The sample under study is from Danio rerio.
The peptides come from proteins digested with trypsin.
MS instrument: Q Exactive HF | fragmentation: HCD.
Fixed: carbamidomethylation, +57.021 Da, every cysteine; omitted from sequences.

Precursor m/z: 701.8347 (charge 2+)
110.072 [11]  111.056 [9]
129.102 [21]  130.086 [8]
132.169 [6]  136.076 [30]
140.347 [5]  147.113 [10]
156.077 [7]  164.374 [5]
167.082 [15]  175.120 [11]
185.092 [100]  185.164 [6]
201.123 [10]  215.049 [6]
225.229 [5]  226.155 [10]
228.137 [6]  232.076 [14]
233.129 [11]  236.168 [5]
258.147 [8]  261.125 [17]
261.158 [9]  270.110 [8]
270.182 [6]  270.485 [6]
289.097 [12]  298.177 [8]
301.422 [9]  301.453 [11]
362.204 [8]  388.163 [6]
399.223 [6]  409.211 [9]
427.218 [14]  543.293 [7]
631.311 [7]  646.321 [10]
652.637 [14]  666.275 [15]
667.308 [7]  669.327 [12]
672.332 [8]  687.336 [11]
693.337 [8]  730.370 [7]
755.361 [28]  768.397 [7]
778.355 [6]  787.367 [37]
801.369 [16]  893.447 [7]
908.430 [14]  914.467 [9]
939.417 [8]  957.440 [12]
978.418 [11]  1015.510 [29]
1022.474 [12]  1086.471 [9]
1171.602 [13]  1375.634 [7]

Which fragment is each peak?
* 175.120 = y1 +R
* 543.293 = y5
* 672.332 = y6 +E
* 801.369 = y7 +E
* 914.467 = y8 +I
* 1015.510 = y9 +T
* 1171.602 = y11 +GV
* 232.076 = b2 +AC
* 289.097 = b3 +G
* 388.163 = b4 +V

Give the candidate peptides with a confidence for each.
ACGVTIEEGPVDR (firm)

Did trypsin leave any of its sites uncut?
There are none.

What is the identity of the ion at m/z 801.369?
The ion observed at m/z 801.369 is y7. It represents the last 7 residues (EEGPVDR), charge 1+.

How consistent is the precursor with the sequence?
By calculation the m/z is 701.8352, which means an error of -0.7 ppm.

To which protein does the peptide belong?
Glyoxalase domain-containing protein 5 (glod5, Q502D1), residues 124 to 136.